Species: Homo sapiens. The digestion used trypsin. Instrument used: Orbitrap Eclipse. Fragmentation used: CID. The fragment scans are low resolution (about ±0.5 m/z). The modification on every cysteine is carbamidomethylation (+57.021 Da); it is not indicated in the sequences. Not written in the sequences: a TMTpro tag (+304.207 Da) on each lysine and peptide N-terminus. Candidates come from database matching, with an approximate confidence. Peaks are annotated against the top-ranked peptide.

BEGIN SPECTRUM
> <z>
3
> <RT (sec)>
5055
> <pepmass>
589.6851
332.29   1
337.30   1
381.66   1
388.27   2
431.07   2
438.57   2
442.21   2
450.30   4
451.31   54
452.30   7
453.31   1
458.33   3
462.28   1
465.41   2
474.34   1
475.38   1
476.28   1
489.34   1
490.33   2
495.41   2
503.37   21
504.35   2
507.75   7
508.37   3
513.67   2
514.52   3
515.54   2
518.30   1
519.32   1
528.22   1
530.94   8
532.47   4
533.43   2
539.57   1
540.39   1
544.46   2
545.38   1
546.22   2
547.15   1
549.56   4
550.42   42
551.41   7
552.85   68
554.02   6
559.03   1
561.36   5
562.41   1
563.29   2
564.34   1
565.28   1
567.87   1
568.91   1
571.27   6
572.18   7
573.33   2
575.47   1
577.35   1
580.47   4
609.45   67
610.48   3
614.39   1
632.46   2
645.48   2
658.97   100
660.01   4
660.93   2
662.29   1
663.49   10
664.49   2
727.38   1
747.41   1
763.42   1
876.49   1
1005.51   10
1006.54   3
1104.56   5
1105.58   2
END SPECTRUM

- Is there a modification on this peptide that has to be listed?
  No, none to report.

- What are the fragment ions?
  451.31 (y_1 +K); 550.42 (y_2 +V); 663.49 (y_3 +L); 1005.51 (b_6); 1104.56 (b_7 +V); 552.85 (b_7^2); 609.45 (b_8^2 +L); 658.97 (b_9^2 +V); 532.47 (y_2-18); 452.30 (y_1 13C); 533.43 (y_2-18 13C); 664.49 (y_3 13C); 1006.54 (b_6 13C); 1105.58 (b_7 13C)

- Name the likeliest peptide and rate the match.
  DLDDLEVLVK, 99%